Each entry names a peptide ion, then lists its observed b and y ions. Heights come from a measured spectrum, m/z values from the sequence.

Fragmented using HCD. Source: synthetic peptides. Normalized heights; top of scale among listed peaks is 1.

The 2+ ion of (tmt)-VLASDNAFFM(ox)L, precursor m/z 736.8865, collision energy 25
279.137;0.75 [y2+]
426.206;0.48 [y3+]
513.360;0.05 [b3+]
573.274;0.11 [y4+]
600.392;0.04 [b4+]
715.419;0.12 [b5+]
829.462;0.14 [b6+]
900.499;0.76 [b7+]
1047.567;1.00 [b8+]
1194.636;0.42 [b9+]

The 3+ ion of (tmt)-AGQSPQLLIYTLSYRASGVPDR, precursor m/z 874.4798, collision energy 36
175.119;1.00 [y1+]
301.207;0.19 [b1+]
358.229;0.07 [b2+]
387.199;0.19 [y3+]
486.287;0.26 [b3+]
543.289;0.04 [y5+]
573.319;0.41 [b4+]
630.321;0.07 [y6+]
661.347;0.04 [y12++]
701.358;0.19 [y7+]
742.878;0.07 [y13++]
798.431;0.33 [b6+]
799.420;0.19 [y14++]
855.962;0.04 [y15++]
911.515;0.30 [b7+]
912.504;0.15 [y16++]
961.041;0.04 [b15++]
1024.599;0.26 [b8+]
1025.060;0.22 [y18++]
1068.576;0.19 [y19++]
1118.120;0.04 [b19++]
1132.605;0.07 [y20++]
1137.683;0.11 [b9+]
1161.116;0.15 [y21++]
1224.160;0.48 [b21++]

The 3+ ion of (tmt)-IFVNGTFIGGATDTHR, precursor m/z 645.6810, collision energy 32
175.119;0.08 [y1+]
312.178;0.02 [y2+]
315.154;0.02 [y5++]
343.254;0.04 [b1+]
350.672;0.01 [y6++]
379.183;0.03 [y7++]
407.694;0.08 [y8++]
413.226;0.14 [y3+]
464.236;0.07 [y9++]
490.323;0.11 [b2+]
528.253;0.04 [y4+]
537.770;0.01 [y10++]
589.391;0.13 [b3+]
629.300;0.09 [y5+]
700.337;0.05 [y6+]
703.434;0.08 [b4+]
757.359;0.21 [y7+]
760.456;0.12 [b5+]
814.380;1.00 [y8+]
861.503;0.34 [b6+]
927.464;0.24 [y9+]
1008.572;0.29 [b7+]
1074.533;0.07 [y10+]
1121.656;0.01 [b8+]

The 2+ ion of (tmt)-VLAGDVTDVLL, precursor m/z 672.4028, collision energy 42
132.102;0.02 [y1+]
245.186;0.08 [y2+]
329.239;0.17 [b1+]
442.323;0.20 [b2+]
513.360;0.17 [b3+]
570.381;0.11 [b4+]
685.408;1.00 [b5+]
784.477;0.13 [b6+]
885.524;0.04 [b7+]
1000.551;0.39 [b8+]
1099.620;0.01 [b9+]

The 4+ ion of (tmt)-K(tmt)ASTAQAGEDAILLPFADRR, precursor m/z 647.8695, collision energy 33
166.114;0.71 [y2++]
175.119;0.21 [y1+]
331.220;0.14 [y2+]
381.206;0.36 [y6++]
423.776;0.07 [b4++]
437.748;0.07 [y7++]
459.295;0.07 [b5++]
523.324;0.21 [b6++]
558.843;0.21 [b7++]
586.351;0.14 [y10++]
587.353;0.14 [b8++]
643.864;0.21 [y11++]
651.875;0.07 [b9++]
709.388;0.64 [b10++]
736.896;0.07 [y13++]
744.907;1.00 [b11++]
761.405;0.29 [y6+]
801.449;0.43 [b12++]
857.991;0.21 [b13++]

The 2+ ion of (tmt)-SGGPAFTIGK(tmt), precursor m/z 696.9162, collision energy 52
317.202;0.69 [b1+]
374.224;0.61 [b2+]
376.276;0.22 [y1+]
431.245;1.00 [b3+]
433.297;0.43 [y2+]
528.298;0.18 [b4+]
546.381;0.11 [y3+]
599.335;0.51 [b5+]
647.429;0.06 [y4+]
746.403;0.18 [b6+]
794.497;0.02 [y5+]
847.451;0.04 [b7+]